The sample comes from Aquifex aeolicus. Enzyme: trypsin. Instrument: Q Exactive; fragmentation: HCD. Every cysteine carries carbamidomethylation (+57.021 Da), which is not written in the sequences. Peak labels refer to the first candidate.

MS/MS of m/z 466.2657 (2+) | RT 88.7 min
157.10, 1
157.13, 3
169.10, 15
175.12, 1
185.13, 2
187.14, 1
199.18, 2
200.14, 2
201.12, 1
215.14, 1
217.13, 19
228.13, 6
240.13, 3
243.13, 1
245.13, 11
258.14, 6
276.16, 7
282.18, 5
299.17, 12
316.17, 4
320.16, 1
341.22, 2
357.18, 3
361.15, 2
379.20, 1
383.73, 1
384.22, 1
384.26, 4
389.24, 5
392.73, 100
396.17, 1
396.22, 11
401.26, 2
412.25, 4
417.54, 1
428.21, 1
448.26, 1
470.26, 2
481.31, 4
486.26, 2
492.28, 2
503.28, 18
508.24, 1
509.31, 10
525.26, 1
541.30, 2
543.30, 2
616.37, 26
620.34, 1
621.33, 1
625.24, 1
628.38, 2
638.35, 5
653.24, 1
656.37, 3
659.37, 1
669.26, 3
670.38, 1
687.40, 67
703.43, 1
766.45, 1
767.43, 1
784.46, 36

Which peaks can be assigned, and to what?
392.73,y7(2+)
687.40,y6
784.46,y7
616.37,y5
217.13,a2
503.28,y4
169.10,int(PA)
299.17,int(AIN)
245.13,b2
396.22,int(PAIN)
509.31,int(PAINI)
276.16,y2
258.14,y2-18
228.13,int(IN)
638.35,int(PAINIE)
282.18,int(PAI)
389.24,y3
412.25,int(AINI)
316.17,b3
357.18,int(NIE)
656.37,b6
157.13,int(AI-28)
200.14,int(IN-28)
543.30,b5
341.22,int(INI)
470.26,int(INIE)
486.26,y4-17
185.13,int(AI)
628.38,a6
766.45,y7-18
767.43,y7-17
243.13,int(IE)
215.14,int(IE-28)
384.22,y7-17(2+)
670.38,y6-17
383.73,y7-18(2+)

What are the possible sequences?
1) FPAINIEK [almost certain]

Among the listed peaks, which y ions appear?
y2, y3, y4, y5, y6 and y7.

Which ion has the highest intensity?
The ion at m/z 392.73 is y7(2+), corresponding to the last 7 residues (PAINIEK), charge 2+.